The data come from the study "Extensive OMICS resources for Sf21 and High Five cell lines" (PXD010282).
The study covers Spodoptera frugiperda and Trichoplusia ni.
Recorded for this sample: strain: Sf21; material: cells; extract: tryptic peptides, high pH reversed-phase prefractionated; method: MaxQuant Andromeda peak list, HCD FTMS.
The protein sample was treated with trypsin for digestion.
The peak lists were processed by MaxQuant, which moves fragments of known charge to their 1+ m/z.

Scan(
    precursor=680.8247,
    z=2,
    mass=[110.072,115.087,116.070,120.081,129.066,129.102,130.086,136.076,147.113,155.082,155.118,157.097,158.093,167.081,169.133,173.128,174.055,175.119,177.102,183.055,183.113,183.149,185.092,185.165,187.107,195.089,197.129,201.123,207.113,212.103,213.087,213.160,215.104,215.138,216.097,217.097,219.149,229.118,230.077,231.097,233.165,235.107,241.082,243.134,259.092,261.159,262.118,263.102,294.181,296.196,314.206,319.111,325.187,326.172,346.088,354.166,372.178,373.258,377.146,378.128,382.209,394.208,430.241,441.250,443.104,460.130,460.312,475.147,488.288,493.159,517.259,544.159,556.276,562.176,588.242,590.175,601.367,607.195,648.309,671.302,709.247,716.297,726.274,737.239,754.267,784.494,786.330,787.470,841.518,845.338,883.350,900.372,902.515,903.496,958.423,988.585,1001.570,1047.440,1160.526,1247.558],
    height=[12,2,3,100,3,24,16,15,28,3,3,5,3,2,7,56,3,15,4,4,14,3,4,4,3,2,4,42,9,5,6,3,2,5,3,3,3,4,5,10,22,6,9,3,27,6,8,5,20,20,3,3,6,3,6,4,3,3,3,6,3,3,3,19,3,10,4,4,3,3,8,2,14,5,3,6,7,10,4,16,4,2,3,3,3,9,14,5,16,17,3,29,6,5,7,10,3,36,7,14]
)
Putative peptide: ISLFNDDDFFK [very strong]
Calculated mass: 1359.6347 Da
Explained intensity: 60%
Backbone bonds with an ion: 10 of 10
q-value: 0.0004
Neutral mass: 1359.635 Da
Stretches of unproven order: none
Fragment assignments: imm. F (120.081) | a(2) (173.128) | b(2) (201.123) | y(8) (1047.440) | y(7) (900.372) | y(1) (147.113) | y(1)-H2O (129.102) | internal LF-CO (233.165) | y(2) (294.181) | b(3)-H2O (296.196) | y(3) (441.250) | y(5) (671.302) | y(1)-NH3 (130.086) | b(2)-H2O (183.113) | y(4) (556.276) | y(6) (786.330) | y(10) (1247.558) | internal NDDD (460.130) | internal FN (262.118) | y(9) (1160.526) | internal LF (261.159) | internal DF-CO (235.107) | internal DDF (378.128) | internal DDD (346.088) | internal ND (230.077) | internal DF (263.102) | y(7)-NH3 (883.350) | internal DDDF (493.159) | internal FND (377.146) | b(3) (314.206)